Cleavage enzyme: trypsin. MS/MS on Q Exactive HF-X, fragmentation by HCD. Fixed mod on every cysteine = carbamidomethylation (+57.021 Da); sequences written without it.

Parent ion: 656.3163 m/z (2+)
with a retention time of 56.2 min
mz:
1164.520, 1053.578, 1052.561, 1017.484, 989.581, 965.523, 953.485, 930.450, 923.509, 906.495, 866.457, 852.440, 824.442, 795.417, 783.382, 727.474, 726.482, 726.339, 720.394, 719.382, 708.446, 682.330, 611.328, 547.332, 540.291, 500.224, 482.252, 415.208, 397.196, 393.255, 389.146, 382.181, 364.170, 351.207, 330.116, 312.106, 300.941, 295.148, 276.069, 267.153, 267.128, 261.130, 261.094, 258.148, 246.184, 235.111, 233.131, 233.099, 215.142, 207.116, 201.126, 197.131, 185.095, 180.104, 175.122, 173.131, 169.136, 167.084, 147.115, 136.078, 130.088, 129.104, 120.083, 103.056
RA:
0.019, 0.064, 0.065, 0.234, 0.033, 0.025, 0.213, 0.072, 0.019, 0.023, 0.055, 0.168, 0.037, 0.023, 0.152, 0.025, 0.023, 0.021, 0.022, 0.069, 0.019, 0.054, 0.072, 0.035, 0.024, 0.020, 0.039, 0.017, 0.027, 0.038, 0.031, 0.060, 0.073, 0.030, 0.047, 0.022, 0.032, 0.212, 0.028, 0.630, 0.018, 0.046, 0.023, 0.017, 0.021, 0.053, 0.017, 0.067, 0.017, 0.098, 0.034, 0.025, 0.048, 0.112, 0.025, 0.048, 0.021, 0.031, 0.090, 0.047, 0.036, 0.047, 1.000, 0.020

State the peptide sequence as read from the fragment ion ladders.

The 2+ precursor at m/z 656.3163 corresponds to a neutral mass of 1310.618 Da.

y ladder (C-terminus first), start = water + proton (19.018):
y1 147.115: +128.097 = K
y2 246.184: +99.069 = V
y3 393.255: +147.071 = F
y4 540.291: +147.036 = M(+15.99)
y5 611.328: +71.037 = A
y7 783.382: +172.054 = a gap, perhaps D + G
y8 930.450: +147.068 = F
y9 1017.484: +87.034 = S
Difference between MH+ and the last y ion: 294.14 = a gap consistent with F + F

b ladder, starting at 1.007 for a proton, read from the N-terminus:
b2 295.148: +294.141 = a gap consistent with F + F
b3 382.181: +87.033 = S

That gives (294.141 Da)SF(172.054 Da)AM[+15.9949]FVK; these steps do not settle the rest.

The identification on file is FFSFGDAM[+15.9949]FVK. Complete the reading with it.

294.141 Da is FF, whose residues add up to 294.137.
172.054 Da is GD, whose residues add up to 172.048.
Peptide mass: 1310.601 Da (calculated).

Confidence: 99%
Fragment annotation:
* 120.083 = immonium F
* 129.104 = y1-18
* 130.088 = y1-17
* 147.115 = y1
* 207.116 = int. FS-28
* 235.111 = int. FS
* 246.184 = y2
* 267.153 = a2
* 295.148 = b2
* 364.170 = b3-18
* 382.181 = b3
* 393.255 = y3
* 540.291 = y4
* 547.332 = y5-64
* 611.328 = y5
* 719.382 = y7-64
* 783.382 = y7
* 866.457 = y8-64
* 930.450 = y8
* 953.485 = y9-64
* 1017.484 = y9
Probable second peptide in the scan: EMSIGLAEMGFK (2+, m/z 656.83): b2 261.094, y3 351.207, y4 482.252, y6 682.330, y7 795.417, y8 852.440, y9 965.523, y10 1052.561